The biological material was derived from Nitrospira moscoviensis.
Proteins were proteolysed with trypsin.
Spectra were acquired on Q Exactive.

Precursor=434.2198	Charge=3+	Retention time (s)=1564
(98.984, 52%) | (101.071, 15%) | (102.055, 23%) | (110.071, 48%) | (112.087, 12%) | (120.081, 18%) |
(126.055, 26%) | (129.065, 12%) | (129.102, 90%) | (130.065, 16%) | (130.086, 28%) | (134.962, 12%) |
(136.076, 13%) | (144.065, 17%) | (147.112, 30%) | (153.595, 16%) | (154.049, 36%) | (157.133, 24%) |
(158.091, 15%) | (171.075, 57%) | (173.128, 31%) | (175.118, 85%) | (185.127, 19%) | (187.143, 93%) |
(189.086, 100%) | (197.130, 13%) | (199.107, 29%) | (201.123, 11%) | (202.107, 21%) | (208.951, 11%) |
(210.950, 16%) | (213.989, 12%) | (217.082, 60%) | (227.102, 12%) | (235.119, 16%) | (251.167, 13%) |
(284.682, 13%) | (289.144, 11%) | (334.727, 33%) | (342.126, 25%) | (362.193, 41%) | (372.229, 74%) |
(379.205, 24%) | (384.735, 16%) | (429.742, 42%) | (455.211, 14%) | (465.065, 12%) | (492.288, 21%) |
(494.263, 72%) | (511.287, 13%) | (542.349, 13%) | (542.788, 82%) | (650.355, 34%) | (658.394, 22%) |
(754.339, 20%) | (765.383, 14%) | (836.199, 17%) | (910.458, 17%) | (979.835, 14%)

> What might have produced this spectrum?
#1 SEPEDIEAVRR (99%)

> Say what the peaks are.
- Imm-E, 102.055
- Imm-R-17, 112.087
- y1-17, 158.091
- y1, 175.118
- a2, 189.086
- b2, 217.082
- y4^2+, 251.167
- internal PED, 342.126
- y9^3+, 362.193
- y6^2+, 372.229
- y7^2+, 429.742
- internal PEDI, 455.211
- y8^2+, 494.263
- y9^2+, 542.788